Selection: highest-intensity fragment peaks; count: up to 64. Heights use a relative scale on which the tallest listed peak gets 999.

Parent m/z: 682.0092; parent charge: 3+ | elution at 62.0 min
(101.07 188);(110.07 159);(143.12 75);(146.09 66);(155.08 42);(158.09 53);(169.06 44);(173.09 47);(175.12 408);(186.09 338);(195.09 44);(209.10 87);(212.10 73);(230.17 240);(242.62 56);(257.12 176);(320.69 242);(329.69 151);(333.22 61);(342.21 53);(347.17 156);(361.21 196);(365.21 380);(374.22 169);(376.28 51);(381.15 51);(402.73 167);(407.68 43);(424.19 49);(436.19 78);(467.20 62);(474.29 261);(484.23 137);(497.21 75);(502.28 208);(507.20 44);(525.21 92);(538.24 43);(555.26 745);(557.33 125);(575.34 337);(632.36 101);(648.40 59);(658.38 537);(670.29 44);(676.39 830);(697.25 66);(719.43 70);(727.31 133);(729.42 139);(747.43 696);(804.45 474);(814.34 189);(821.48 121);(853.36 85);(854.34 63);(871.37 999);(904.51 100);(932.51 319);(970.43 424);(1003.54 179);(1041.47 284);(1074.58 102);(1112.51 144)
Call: [TMT6plex]-MLTTAGQAAVGSGDAHGDR
Reliability: 99%
Modifications: a TMT 6/10/11-plex tag on the N-terminus; Theoretical neutral mass: 2043.0006 Da; Precursor mass error: +2.5 ppm; Explained intensity: 82%; Backbone bonds with an ion: 17 of 18; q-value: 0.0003; Protein: Plakophilin-2 (Pkp2, Q9CQ73); Protein positions: 276-294; Precursor neutral mass: 2043.006 Da
Peak identities:
ion	m/z
y1	175.12
y3	347.17
y4	484.23
y4 2+	242.62
y5	555.26
y6	670.29
y7	727.31
y8	814.34
y8 2+	407.68
y9	871.37
y9 2+	436.19
y10	970.43
y11	1041.47
y12	1112.51
b1	361.21
b2	474.29
b3	575.34
b4	676.39
b5	747.43
b6	804.45
b7	932.51
b8	1003.54
b9	1074.58
y1-NH3	158.09
y4-NH3	467.20
y5-NH3	538.24
y9-H2O	853.36
y9-NH3	854.34
b3-H2O	557.33
b4-H2O	658.38
b5-H2O	729.42
a1	333.22
a4	648.40
a5	719.43
a7	904.51
int. TA-H2O	155.08
int. TA	173.09
int. GQ	186.09
int. HG	195.09
int. AH	209.10
int. AGQ	257.12
int. GDAH	381.15
immonium Q	101.07
immonium H	110.07
cleaved tag	230.17

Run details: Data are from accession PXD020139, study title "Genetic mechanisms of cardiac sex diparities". This one is from Mus musculus. Proteolysis was carried out with trypsin. Note that the data were acquired on Q Exactive HF with HCD fragmentation.